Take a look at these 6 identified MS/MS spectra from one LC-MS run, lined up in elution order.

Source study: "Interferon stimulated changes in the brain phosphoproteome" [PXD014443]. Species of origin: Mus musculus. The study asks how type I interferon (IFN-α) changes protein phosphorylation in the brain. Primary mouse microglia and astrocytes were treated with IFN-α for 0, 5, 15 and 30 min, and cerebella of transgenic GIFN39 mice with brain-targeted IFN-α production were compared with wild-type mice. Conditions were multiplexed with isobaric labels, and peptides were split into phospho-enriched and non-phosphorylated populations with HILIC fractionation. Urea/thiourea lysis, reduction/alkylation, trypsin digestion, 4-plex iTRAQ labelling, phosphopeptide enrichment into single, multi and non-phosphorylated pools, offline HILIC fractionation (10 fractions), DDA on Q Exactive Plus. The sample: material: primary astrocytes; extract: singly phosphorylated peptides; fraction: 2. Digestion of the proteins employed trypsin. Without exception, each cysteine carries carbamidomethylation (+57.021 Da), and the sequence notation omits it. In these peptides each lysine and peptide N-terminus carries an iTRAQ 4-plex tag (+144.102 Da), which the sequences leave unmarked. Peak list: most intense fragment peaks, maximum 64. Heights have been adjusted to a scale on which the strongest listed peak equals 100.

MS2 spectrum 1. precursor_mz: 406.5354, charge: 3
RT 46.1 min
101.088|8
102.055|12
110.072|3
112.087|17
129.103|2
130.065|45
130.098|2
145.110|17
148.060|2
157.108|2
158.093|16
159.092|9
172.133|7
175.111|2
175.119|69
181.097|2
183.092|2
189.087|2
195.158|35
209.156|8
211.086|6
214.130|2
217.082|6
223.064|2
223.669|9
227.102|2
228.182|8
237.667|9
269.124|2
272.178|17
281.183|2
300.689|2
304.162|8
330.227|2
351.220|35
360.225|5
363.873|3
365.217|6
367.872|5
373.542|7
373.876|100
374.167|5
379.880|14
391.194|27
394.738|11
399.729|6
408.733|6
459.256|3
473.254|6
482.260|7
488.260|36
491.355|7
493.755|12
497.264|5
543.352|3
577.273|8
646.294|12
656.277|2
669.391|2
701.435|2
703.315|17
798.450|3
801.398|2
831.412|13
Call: KGS(+79.97)WSER
Posterior probability: 0.99
PTMs: phosphorylation on S3
Assignments: imm(E) at 102.055, imm(R-NH3) at 112.087, intact tag at 145.110, y1-H2O at 157.108, y1-NH3 at 158.093, imm(W) at 159.092, y1 at 175.119, internal SE-CO at 189.087, b1++ at 209.156, internal SE at 217.082, b2++ at 237.667, b3-H3PO4++ at 272.178, y2 at 304.162, b4-H3PO4++ at 365.217, prec-H3PO4+++ at 373.876, y3-NH3 at 374.167, y3 at 391.194, b5-H3PO4++ at 408.733, b6-H3PO4++ at 473.254, b3-H3PO4 at 543.352, y4 at 577.273, y5-H3PO4 at 646.294, y6-H3PO4 at 703.315

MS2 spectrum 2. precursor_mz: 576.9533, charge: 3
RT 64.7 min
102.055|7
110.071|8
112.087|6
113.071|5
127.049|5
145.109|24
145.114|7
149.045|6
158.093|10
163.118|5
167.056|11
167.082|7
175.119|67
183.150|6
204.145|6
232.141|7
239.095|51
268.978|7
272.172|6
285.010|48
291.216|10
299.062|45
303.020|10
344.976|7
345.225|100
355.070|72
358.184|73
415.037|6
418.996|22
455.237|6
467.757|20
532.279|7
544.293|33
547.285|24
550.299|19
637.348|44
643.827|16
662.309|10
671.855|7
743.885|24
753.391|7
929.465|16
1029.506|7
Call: SGS(+79.97)PLEKDSDGLR
Posterior probability: 0.98
PTMs: phosphorylation on S3
Assignments: imm(E) at 102.055, imm(R-NH3) at 112.087, intact tag at 145.109, y1-NH3 at 158.093, y1 at 175.119, a1 at 204.145, b1 at 232.141, y3 at 345.225, b3-H3PO4 at 358.184, b4-H3PO4 at 455.237, y7++ at 467.757, y8++ at 532.279, prec-H3PO4+++ at 544.293, y5 at 547.285, y10++ at 637.348, b10-H3PO4++ at 643.827, y6 at 662.309, y11-H3PO4++ at 671.855

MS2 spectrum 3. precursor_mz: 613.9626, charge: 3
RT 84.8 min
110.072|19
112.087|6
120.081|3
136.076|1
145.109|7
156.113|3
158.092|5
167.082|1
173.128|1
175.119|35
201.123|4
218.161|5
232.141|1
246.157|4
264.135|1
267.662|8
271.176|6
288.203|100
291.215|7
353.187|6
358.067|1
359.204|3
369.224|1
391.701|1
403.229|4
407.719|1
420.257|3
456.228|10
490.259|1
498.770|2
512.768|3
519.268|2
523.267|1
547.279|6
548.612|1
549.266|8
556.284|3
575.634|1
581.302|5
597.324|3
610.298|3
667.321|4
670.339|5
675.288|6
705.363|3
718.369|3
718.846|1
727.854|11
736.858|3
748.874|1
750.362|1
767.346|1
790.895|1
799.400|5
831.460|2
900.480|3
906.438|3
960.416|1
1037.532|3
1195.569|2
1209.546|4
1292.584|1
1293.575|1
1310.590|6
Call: TSTDRHS(+79.97)LSLDDIR
Posterior probability: 0.99
PTMs: phosphorylation on S7
Assignments: imm(H) at 110.072, imm(R-NH3) at 112.087, intact tag at 145.109, y1-NH3 at 158.092, internal LS-CO at 173.128, y1 at 175.119, internal LS at 201.123, a1 at 218.161, b1 at 246.157, y2-NH3 at 271.176, y2 at 288.203, b5++ at 353.187, y3 at 403.229, y7-NH3++ at 407.719, b7-H3PO4++ at 456.228, b8-H3PO4++ at 512.768, y9-H3PO4++ at 519.268, b4 at 549.266, b9-H3PO4++ at 556.284, prec-H3PO4+++ at 581.302, y10-H3PO4++ at 597.324, b11-H3PO4++ at 670.339, b5 at 705.363, y6 at 718.369, b12-H3PO4++ at 727.854, y13-H3PO4++ at 748.874, y7 at 831.460, y8-H3PO4 at 900.480, y9-H3PO4 at 1037.532, b9 at 1209.546

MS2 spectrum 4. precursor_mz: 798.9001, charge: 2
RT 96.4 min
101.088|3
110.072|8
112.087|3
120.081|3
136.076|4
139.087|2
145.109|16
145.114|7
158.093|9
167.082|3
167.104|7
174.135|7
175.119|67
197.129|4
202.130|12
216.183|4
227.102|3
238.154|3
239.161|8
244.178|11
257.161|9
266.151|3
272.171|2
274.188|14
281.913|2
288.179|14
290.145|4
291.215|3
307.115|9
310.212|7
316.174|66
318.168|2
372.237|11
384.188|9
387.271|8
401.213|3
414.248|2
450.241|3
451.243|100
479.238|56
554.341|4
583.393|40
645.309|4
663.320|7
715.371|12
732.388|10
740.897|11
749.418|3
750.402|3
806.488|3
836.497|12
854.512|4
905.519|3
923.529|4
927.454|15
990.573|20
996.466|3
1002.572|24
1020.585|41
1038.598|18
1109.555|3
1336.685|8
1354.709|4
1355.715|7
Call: GNYPSPSS(+79.97)PVIVR
Posterior probability: 0.90
Other candidates: GNYPSPS(+79.97)SPVIVR (confidence 0.05)
PTMs: phosphorylation on S8
Assignments for the leading candidate: imm(R-NH3) at 112.087, imm(Y) at 136.076, intact tag at 145.109, y1-NH3 at 158.093, a1 at 174.135, y1 at 175.119, internal PV at 197.129, b1 at 202.130, y2-NH3 at 257.161, y2 at 274.188, a2 at 288.179, internal PVI at 310.212, b2 at 316.174, y3 at 387.271, a3 at 451.243, b3 at 479.238, y5 at 583.393, b5-H2O at 645.309, b5 at 663.320, y6-H2O at 732.388, y6 at 750.402, y8-H3PO4 at 836.497, y9-H3PO4 at 923.529, y10-H3PO4 at 1020.585

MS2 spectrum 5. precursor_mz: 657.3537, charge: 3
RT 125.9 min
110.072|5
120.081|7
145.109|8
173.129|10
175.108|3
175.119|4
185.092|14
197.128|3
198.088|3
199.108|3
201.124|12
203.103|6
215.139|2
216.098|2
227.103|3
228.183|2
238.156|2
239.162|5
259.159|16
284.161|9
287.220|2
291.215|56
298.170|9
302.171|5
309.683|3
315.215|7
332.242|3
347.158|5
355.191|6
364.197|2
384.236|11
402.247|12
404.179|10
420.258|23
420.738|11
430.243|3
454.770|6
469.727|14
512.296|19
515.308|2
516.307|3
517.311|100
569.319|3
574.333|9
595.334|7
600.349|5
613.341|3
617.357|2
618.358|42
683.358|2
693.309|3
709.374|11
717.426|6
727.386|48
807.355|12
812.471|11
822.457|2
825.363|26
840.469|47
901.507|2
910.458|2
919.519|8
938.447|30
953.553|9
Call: GIS(+79.97)QTNLITTVTPEK
Posterior probability: 0.95
PTMs: phosphorylation on S3
Assignments: intact tag at 145.109, internal TV-CO at 173.129, internal TT-CO at 175.108, internal TT-H2O at 185.092, internal IT-H2O at 197.128, internal TN-H2O at 198.088, internal TP at 199.108, internal TV at 201.124, internal TT at 203.103, internal IT at 215.139, internal TN at 216.098, internal PE at 227.103, y3++ at 259.159, internal TTV-H2O at 284.161, a2 at 287.220, y1 at 291.215, internal TTV at 302.171, y4++ at 309.683, b2 at 315.215, b3-H3PO4 at 384.236, y2-H2O at 402.247, y2 at 420.258, b4-H3PO4 at 512.296, y3 at 517.311, y4-H2O at 600.349, b5-H3PO4 at 613.341, y4 at 618.358, b5-H2O at 693.309, y5 at 717.426, b6-H3PO4 at 727.386, b6-H2O at 807.355, b6 at 825.363, b7-H3PO4 at 840.469, y7-H2O at 901.507, y7 at 919.519, b7 at 938.447, b8-H3PO4 at 953.553

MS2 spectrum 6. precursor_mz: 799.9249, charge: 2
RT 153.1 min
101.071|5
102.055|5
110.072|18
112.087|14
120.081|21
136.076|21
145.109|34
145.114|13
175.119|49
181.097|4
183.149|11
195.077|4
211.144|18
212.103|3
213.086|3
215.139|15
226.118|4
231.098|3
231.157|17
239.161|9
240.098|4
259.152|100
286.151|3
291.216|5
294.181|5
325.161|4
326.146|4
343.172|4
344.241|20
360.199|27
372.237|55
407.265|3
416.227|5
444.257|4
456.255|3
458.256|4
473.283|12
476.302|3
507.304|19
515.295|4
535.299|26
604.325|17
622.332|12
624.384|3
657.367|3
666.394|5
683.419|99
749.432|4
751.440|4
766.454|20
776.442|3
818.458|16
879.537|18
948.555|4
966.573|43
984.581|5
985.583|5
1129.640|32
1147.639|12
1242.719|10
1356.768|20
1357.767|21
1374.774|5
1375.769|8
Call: NIYSLT(+79.97)PLLGQR
Posterior probability: 0.99
PTMs: phosphorylation on T6
Assignments: imm(Q) at 101.071, imm(R-NH3) at 112.087, imm(Y) at 136.076, intact tag at 145.109, y1 at 175.119, internal PL-CO at 183.149, internal PL at 211.144, a1 at 231.157, b1 at 259.152, y2-NH3 at 286.151, y3-NH3 at 343.172, a2 at 344.241, y3 at 360.199, b2 at 372.237, y4-NH3 at 456.255, y4 at 473.283, a3 at 507.304, b3 at 535.299, b4-H2O at 604.325, b4 at 622.332, y6-NH3 at 666.394, y6 at 683.419, y7-H3PO4 at 766.454, b6-H3PO4 at 818.458, y8-H3PO4 at 879.537, y9-H3PO4 at 966.573, y10-H3PO4 at 1129.640, y11-H3PO4 at 1242.719